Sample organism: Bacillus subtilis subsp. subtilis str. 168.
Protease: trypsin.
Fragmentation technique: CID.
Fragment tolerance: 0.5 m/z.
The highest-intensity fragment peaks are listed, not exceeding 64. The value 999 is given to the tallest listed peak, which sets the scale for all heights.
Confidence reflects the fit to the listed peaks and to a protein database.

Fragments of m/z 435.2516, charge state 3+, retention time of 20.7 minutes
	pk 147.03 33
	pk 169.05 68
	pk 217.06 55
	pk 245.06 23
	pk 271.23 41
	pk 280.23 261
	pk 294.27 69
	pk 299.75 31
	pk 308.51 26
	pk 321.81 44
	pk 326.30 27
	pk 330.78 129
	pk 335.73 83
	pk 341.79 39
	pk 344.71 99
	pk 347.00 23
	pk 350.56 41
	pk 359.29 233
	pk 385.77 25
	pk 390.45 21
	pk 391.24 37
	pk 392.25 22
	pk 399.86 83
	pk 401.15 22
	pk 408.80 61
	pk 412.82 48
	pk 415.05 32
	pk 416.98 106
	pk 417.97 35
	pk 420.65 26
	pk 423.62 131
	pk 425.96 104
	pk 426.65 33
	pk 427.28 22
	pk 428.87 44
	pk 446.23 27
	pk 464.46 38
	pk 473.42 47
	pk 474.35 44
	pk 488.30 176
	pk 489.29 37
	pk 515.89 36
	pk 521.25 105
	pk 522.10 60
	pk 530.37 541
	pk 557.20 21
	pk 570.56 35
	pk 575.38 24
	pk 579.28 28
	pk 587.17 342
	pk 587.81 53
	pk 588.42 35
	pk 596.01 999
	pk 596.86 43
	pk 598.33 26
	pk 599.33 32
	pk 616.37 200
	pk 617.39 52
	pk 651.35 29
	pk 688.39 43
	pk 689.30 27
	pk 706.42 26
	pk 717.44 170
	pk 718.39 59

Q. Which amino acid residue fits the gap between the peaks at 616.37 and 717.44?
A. The observed gap, 101.07, agrees with the residue mass of threonine (T), 101.05.

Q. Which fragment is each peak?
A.
m/z 335.73: b6-H2O²⁺
m/z 344.71: b6²⁺
m/z 359.29: y3
m/z 399.86: b7-H2O²⁺ or y7-H2O²⁺
m/z 488.30: y4 or b4
m/z 530.37: y9²⁺
m/z 596.01: y10²⁺
m/z 616.37: y5
m/z 617.39: y5+i
m/z 688.39: b6
m/z 717.44: y6
m/z 718.39: y6+i

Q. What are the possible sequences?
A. IMRSVTQEIVK (0.99)

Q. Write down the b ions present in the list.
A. b6.

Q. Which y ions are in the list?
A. y3, y5, y6, y9 and y10.